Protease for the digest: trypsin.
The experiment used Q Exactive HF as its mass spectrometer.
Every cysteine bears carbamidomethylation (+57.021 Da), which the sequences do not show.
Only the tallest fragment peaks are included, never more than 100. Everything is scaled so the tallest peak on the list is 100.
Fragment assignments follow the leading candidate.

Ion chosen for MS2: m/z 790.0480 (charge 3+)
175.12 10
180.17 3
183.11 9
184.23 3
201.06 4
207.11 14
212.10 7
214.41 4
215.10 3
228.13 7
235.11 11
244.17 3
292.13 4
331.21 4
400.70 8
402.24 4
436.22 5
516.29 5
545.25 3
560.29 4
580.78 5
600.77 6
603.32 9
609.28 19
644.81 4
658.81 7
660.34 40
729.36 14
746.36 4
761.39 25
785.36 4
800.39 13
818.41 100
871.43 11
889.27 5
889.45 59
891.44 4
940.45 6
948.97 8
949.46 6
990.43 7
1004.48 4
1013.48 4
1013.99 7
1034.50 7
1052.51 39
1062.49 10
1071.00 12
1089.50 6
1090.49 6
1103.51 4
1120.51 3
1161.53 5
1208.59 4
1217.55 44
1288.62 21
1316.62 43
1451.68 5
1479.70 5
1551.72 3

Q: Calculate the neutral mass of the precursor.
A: The neutral mass is 2367.122 Da, from (m/z − 1.00728) × 3.

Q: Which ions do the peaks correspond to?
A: y1 at 175.12, internal-YA-CO at 207.11, internal-PN at 212.10, internal-VD at 215.10, b3 at 228.13, internal-YA at 235.11, internal-YAG at 292.13, y3 at 331.21, y9-H2O++ at 400.70, y4 at 402.24, y10-H2O++ at 436.22, y5 at 516.29, b12-NH3++ at 600.77, y6 at 603.32, b12++ at 609.28, b13++ at 658.81, y7 at 660.34, b7 at 729.36, y8 at 761.39, y9-H2O at 800.39, y9 at 818.41, y10-H2O at 871.43, y10 at 889.45, b9 at 940.45, y19++ at 948.97, y20-H2O++ at 1004.48, y20++ at 1013.48, y20++ isotope at 1013.99, y11-H2O at 1034.50, y11 at 1052.51, y21-NH3++ at 1062.49, y21++ at 1071.00, b10 at 1103.51, y13 at 1208.59, b12 at 1217.55, a13 at 1288.62, b13 at 1316.62, b14 at 1479.70

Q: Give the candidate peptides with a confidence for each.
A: GAVDETRPNYGGVYAGTGSNAGVR
Chance of being right: 0.99
Could also be: none close

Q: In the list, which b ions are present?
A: b3, b7, b9, b10, b12, b13 and b14.

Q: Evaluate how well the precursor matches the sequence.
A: Calc. m/z 790.0474, error +0.8 ppm.